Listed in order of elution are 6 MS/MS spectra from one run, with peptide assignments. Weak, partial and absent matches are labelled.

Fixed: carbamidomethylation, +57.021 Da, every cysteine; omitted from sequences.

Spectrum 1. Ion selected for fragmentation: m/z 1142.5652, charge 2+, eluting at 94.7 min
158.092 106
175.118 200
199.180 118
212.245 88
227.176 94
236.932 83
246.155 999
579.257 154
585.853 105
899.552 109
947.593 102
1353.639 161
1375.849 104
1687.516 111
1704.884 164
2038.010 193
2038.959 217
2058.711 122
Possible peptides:
1. LLAGQVEAMPPRPASADMSDAR as its M+1 isotope (confidence 55%)
Observed mass: 2283.116 Da (M+1 peak)
Peak assignments: 158.092 [y1-NH3] | 175.118 [y1] | 199.180 [a2] | 227.176 [b2] | 246.155 [y2] | 579.257 [y5] | 1353.639 [y13-NH3] | 1704.884 [b17] | 2038.010 [b20] | 2038.959 [y20-H2O]

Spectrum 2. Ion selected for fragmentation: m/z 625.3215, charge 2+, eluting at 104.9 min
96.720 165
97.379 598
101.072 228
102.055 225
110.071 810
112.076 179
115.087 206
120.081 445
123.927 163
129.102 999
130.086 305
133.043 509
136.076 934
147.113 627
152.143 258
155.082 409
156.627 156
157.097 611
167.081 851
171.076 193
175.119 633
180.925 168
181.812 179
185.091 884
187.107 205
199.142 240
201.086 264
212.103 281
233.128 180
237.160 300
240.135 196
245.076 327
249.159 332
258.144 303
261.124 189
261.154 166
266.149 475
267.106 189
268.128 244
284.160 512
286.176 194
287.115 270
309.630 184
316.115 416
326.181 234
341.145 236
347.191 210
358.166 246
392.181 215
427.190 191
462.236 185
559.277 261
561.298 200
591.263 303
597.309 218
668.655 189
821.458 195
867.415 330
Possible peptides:
1. PSVVYIDEAEK (confidence 99%)
Calculated mass: 1248.6238 Da; Cleavages seen: 6 of 10; Observed mass: 1248.628 Da; Cleavage: one end was not made by the enzyme
Peak assignments: 102.055 [immonium E] | 129.102 [y1-H2O] | 130.086 [y1-NH3] | 136.076 [immonium Y] | 147.113 [y1] | 157.097 [a2] | 167.081 [b2-H2O] | 185.091 [b2] | 258.144 [y2-H2O] | 266.149 [b3-H2O] | 284.160 [b3] | 286.176 [int. SVV] | 316.115 [int. DEA] | 347.191 [y3] | 392.181 [int. YID] | 591.263 [y5] | 867.415 [y7]

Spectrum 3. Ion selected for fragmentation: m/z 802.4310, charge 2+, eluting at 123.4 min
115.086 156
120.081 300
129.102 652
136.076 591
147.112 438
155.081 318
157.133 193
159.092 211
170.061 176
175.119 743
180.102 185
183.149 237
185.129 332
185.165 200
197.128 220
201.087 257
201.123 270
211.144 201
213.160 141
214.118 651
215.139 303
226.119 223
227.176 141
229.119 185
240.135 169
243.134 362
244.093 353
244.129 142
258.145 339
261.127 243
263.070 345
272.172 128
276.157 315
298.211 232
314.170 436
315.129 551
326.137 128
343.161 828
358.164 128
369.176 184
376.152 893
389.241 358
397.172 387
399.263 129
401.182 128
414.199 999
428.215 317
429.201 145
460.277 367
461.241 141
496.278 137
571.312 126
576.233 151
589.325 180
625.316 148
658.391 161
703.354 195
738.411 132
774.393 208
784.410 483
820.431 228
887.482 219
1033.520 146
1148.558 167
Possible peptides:
1. LVDKDNVVEFVGNR (confidence 60%)
Observed mass: 1602.847 Da
Peak assignments: 120.081 [immonium F] | 175.119 [y1] | 185.165 [a2] | 213.160 [b2] | 571.312 [b5] | 703.354 [y6-H2O] | 784.410 [b7] | 820.431 [y7] | 1148.558 [y10]

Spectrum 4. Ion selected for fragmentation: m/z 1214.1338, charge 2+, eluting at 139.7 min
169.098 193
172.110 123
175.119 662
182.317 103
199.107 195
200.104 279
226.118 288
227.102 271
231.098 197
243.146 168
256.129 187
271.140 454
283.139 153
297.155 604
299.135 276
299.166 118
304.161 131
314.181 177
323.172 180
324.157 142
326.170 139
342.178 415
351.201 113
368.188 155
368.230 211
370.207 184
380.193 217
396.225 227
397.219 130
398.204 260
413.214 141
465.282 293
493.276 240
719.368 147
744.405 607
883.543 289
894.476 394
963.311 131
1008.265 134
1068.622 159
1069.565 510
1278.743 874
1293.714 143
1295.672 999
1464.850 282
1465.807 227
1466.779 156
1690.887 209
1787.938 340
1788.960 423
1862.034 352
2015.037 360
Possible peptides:
1. GAAAAAPEPPGAGLPEPVEPVMLER as its M+1 isotope (confidence 90%)
Calculated mass: 2425.2311 Da; Cleavages seen: 11 of 24; Observed mass: 2426.253 Da (M+1 peak)
Peak assignments: 172.110 [a3] | 175.119 [y1] | 200.104 [b3] | 226.118 [int. PGA] | 243.146 [a4] | 271.140 [b4] | 283.139 [int. PGAG] | 304.161 [y2] | 314.181 [a5] | 323.172 [int. PPGA] | 324.157 [int. PEP] | 326.170 [int. EPV] | 342.178 [b5] | 380.193 [int. PPGAG] | 396.225 [int. PGAGL] | 413.214 [b6] | 493.276 [int. PPGAGL] | 744.405 [y6] | 894.476 [y17++] | 1069.565 [y9] | 1295.672 [y11] | 1690.887 [y16] | 1787.938 [y17]

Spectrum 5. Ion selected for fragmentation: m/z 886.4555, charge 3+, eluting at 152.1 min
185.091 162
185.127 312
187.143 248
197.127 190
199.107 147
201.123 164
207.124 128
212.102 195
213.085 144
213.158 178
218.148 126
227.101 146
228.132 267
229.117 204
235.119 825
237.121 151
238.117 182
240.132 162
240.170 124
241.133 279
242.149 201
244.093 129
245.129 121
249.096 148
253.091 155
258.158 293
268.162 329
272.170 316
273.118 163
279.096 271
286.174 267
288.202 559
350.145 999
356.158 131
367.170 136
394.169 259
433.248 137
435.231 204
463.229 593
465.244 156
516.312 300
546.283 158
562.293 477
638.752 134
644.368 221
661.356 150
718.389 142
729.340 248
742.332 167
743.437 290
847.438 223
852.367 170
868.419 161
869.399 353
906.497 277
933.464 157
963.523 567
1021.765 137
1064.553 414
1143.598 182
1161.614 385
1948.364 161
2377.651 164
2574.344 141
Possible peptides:
1. WVPHDIVVGTYDNPTGYVQLIDR (confidence 90%)
Calculated mass: 2656.3286 Da; Cleavages seen: 8 of 22; Observed mass: 2656.345 Da; Cleavage: one end was not made by the enzyme
Peak assignments: 258.158 [a2] | 273.118 [y2-NH3] | 350.145 [int. PHD] | 463.229 [int. PHDI] | 465.244 [int. HDIV] | 516.312 [y4] | 562.293 [int. PHDIV] | 644.368 [y5] | 743.437 [y6] | 847.438 [b7] | 906.497 [y7] | 963.523 [y8] | 1064.553 [y9] | 1143.598 [y10-H2O] | 1161.614 [y10]

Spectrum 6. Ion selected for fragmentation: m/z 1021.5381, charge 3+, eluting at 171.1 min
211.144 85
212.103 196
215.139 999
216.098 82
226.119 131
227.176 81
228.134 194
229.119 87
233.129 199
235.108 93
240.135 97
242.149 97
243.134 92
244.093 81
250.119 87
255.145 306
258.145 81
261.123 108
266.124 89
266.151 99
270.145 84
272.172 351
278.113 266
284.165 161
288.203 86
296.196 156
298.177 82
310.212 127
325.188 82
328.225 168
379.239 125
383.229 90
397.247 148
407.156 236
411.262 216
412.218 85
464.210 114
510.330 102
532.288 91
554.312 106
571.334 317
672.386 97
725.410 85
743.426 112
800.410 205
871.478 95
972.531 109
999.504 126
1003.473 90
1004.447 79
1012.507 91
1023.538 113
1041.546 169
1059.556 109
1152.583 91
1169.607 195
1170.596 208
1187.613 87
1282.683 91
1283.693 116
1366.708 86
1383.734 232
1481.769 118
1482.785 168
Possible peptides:
1. TLLTVSLGTAYADGDTVTLQ[Ammonia-loss]STQATPWLR (confidence 40%)
Observed mass: 3061.592 Da
Peak assignments: 215.139 [b2] | 240.135 [int. SLG-H2O] | 244.093 [int. ADG] | 258.145 [int. SLG] | 270.145 [int. ATP] | 288.203 [y2] | 310.212 [b3-H2O] | 328.225 [b3] | 407.156 [int. YADG] | 411.262 [b4-H2O] | 510.330 [b5-H2O] | 554.312 [y4-NH3] | 571.334 [y4] | 672.386 [y5] | 725.410 [y6-H2O] | 743.426 [y6] | 871.478 [y7] | 972.531 [y8] | 1041.546 [y9-H2O] | 1059.556 [y9] | 1152.583 [y10-H2O] | 1170.596 [y10] | 1283.693 [y11] | 1366.708 [y12-H2O]

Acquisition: In terms of species, the sample is from Chlamydomonas reinhardtii. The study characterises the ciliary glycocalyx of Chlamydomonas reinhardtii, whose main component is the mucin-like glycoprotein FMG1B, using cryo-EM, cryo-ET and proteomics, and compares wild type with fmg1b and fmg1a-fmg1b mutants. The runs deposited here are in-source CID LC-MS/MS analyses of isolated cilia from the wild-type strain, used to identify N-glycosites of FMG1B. Sample details: strain: M32; genotype: wild type; material: isolated cilia. Cleavage enzyme: trypsin. Mass spectrometer: Q Exactive HF. Fragmentation method: HCD.